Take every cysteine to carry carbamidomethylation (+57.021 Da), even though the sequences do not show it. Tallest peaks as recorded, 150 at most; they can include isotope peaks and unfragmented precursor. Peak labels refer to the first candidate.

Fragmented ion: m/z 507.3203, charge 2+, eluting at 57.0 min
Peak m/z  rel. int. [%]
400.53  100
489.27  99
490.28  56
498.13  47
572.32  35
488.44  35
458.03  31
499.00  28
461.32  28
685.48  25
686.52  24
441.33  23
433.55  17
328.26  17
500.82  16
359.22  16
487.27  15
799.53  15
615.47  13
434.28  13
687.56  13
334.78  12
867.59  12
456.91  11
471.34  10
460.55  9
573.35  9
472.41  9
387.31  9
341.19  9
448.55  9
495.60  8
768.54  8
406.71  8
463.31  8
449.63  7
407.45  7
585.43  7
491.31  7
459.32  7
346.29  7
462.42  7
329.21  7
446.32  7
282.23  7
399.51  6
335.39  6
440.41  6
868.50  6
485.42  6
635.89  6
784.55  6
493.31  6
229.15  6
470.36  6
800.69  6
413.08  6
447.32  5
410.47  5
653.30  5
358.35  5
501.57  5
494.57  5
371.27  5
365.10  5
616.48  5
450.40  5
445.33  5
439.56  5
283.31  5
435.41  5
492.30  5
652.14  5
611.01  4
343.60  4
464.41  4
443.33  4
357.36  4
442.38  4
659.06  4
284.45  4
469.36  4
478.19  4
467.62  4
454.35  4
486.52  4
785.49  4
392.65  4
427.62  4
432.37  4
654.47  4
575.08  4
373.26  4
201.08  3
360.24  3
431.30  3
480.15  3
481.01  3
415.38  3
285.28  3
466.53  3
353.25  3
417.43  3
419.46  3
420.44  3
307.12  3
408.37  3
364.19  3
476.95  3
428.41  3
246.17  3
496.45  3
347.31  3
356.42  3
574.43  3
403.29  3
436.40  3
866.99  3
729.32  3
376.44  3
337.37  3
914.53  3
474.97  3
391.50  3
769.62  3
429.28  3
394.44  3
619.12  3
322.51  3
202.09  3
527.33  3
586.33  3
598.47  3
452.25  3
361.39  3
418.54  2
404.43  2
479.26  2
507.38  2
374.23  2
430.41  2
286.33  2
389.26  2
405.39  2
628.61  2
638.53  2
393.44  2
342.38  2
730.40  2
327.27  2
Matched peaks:
400.53 → y7²⁺
498.13 → precursor-H2O²⁺
458.03 → y8²⁺
686.52 → y6
328.26 → b3
359.22 → y3
487.27 → y4
799.53 → y7
615.47 → y5
434.28 → b8²⁺
687.56 → y6 iso1
867.59 → b8
768.54 → b7
868.50 → b8 iso1
800.69 → y7 iso1
616.48 → y5 iso1
360.24 → y3 iso1
246.17 → y2
769.62 → b7 iso1
527.33 → b5
Putative peptide: VDLAQKLVK
Probability: 99%
Mods: none | Molecular formula: C46H84N12O13 | Precursor error: -2.0 ppm | Intensity explained: 28% | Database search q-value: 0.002 | Measured neutral mass: 1012.626 Da | Specificity: one end was not made by the enzyme

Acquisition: Organism(s): Borreliella burgdorferi. Sample conditions: run type: fraction series; strain: B31-5A4; material: cell lysate; medium: BSK-II medium; extract: glycerol gradient 10-40% fraction; fraction: fraction 7. The proteins had been digested by trypsin. Acquisition details: instrument LTQ Orbitrap Velos, fragmentation CID. Expect fragment mass errors of up to 0.5 m/z.